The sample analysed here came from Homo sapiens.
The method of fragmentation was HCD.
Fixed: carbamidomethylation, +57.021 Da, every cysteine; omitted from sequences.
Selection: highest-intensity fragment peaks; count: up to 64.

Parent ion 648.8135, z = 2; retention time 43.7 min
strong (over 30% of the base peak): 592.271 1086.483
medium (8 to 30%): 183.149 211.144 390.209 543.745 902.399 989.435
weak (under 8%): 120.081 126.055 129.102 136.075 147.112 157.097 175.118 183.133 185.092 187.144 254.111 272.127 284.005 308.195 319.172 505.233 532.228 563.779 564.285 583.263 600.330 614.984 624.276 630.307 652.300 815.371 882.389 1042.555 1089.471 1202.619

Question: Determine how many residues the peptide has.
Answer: Peptide length = 12 residues.

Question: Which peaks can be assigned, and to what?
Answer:
immonium F: 120.081
immonium Y: 136.075
internal PS-CO: 157.097
y1: 175.118
a2: 183.149
internal PS: 185.092
b2: 211.144
b3: 308.195
y3: 319.172
y4: 390.209
y5: 505.233
y10++: 543.745
y11-H2O++: 583.263
y11++: 592.271
y6: 652.300
y7: 815.371
y8: 902.399
y9: 989.435
y10: 1086.483

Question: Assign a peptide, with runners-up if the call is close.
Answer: LPPSSYFN[Deamidated]ASGR - 99%

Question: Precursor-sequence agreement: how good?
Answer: m/z calculated: 648.8146. Resulting error: -1.7 ppm.

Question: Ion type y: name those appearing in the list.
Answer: y1, y3, y4, y5, y6, y7, y8, y9, y10 and y11.